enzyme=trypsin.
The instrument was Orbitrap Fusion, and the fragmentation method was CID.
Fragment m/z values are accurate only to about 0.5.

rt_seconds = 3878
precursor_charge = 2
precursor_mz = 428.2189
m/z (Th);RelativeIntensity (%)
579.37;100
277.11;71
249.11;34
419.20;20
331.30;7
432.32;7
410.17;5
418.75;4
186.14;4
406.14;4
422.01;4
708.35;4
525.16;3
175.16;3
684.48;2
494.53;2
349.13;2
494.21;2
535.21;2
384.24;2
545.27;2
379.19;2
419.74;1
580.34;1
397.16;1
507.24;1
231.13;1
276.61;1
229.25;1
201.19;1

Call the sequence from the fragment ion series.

The precursor ion at m/z 428.2189 carries charge 2+, so its neutral mass is 854.423 Da.

Take water plus a proton (19.018) as the start and read the y series from the C-terminus:
y1 175.16: +156.14 = R
y? 331.30: +156.14 = a mass that would fit R, or G + V
y? 432.32: +101.02 = T
y? 579.37: +147.05 = F
y? 708.35: +128.98 = E
What remains between the final y ion and the whole peptide (MH+)? 147.08 = F

b series, read from the N-terminus, starting from a proton (1.007):
b2 277.11: +276.10 = a mass that would fit E + F, or E + M(+15.99), or L/I + Y
b4 525.16: +248.05 = a mass that would fit F + T, or M(+15.99) + T
Remainder from the last b ion to MH+ minus water: 312.26 = maybe R + R

From these steps alone: FEFT{156.14}R.

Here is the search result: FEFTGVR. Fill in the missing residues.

156.14 = GV (calculated 156.090)
Calculated mass 854.429 Da; observed 854.423 Da.

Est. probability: 0.99
Ion assignments:
* 175.16 = y1
* 331.30 = y3
* 432.32 = y4
* 579.37 = y5
* 708.35 = y6
* 277.11 = b2
* 525.16 = b4
* 406.14 = b3-H2O
* 249.11 = a2
* 419.20 = p-H2O(2+)
* 580.34 = y5+i